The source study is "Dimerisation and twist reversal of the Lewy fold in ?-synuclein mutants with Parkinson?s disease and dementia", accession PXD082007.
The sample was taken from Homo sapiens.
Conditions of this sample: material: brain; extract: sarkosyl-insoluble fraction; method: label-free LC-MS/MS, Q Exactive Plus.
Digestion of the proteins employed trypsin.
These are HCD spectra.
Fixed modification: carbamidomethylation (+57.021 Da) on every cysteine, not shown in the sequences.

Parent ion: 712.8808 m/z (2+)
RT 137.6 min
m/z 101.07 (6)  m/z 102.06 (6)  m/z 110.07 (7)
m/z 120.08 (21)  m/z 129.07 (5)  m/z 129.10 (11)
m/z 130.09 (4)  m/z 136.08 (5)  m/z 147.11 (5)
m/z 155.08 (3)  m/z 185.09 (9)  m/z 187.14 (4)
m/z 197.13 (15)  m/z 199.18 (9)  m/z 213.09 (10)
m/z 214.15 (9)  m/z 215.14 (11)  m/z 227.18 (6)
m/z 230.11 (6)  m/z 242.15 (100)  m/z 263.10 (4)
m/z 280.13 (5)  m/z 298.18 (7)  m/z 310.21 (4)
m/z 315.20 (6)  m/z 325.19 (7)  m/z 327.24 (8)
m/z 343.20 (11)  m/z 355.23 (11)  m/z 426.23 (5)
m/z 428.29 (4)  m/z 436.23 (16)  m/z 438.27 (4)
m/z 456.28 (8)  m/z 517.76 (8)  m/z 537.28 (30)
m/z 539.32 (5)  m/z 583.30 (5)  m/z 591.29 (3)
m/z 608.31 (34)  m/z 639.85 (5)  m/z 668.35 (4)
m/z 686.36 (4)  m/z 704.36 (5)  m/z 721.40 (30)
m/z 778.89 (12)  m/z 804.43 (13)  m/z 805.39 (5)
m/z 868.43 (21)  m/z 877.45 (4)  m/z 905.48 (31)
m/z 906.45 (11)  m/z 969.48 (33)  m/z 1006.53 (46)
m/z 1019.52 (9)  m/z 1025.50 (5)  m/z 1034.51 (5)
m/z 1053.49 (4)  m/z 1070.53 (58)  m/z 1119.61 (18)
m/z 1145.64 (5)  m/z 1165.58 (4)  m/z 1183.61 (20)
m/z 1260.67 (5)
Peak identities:
| m/z | ion |
|---|---|
| 280.13 | y2 +NF |
| 436.23 | y3 +R |
| 537.28 | y4 +T |
| 608.31 | y5 +A |
| 721.40 | y6 +L |
| 868.43 | y7 +M(ox) |
| 969.48 | y8 +T |
| 1070.53 | y9 +T |
| 1183.61 | y10 +L |
| 129.07 | b2 +GA |
| 242.15 | b3 +I |
| 355.23 | b4 +L |
| 456.28 | b5 +T |
| 704.36 | b7 +TM(ox) |
| 1145.64 | b11 |
| 263.10 | y2-NH3 |
| 591.29 | y5-NH3 |
| 804.43 | y7-CH4SO |
| 905.48 | y8-CH4SO |
| 1006.53 | y9-CH4SO |
| 1053.49 | y9-NH3 |
| 1119.61 | y10-CH4SO |
| 583.30 | y10-H2O 2+ |
| 639.85 | y11-H2O 2+ |
| 438.27 | b5-H2O |
| 539.32 | b6-H2O |
| 686.36 | b7-H2O |
| 101.07 | a2 |
| 214.15 | a3 |
| 327.24 | a4 |
| 428.29 | a5 |
| 187.14 | int LT-CO |
| 197.13 | int LT-H2O |
| 199.18 | int IL-CO |
| 215.14 | int LT |
| 227.18 | int IL |
| 120.08 | immonium F |
Match: GAILTTM(ox)LATRNF
Confidence: almost certain
PTMs: oxidation on M7 | Monoisotopic mass: 1423.7493 Da | Cleavages seen: 10 of 12 | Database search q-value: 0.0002 | Neutral mass: 1423.747 Da | Residues the ladder does not order: G1-A2, N12-F13